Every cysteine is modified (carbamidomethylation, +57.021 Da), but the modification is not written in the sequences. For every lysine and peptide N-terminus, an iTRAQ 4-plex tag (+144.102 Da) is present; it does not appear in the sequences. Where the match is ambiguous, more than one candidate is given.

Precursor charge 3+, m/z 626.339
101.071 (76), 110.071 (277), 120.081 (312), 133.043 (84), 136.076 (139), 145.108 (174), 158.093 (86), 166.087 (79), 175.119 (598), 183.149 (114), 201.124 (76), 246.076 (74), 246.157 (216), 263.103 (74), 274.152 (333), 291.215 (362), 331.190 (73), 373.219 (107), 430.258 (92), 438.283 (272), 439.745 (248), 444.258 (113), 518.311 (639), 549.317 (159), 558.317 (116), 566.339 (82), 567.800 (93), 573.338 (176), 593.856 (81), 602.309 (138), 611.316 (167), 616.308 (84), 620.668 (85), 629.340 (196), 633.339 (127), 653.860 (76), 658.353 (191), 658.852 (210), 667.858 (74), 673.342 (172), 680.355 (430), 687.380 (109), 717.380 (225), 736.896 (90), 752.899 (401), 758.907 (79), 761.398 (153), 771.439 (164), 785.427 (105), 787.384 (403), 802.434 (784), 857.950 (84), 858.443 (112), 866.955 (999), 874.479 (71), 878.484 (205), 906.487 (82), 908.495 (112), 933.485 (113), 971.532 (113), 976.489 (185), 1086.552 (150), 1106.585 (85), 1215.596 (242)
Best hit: none found
Observed mass: 1875.995 Da

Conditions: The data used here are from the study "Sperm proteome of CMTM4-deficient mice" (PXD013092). The analysed material came from Mus musculus. Experimental condition: material: sperm; itraq mix: Cmtm4 knockout and wild type. Proteolysis was carried out with trypsin. Source instrument: Q Exactive.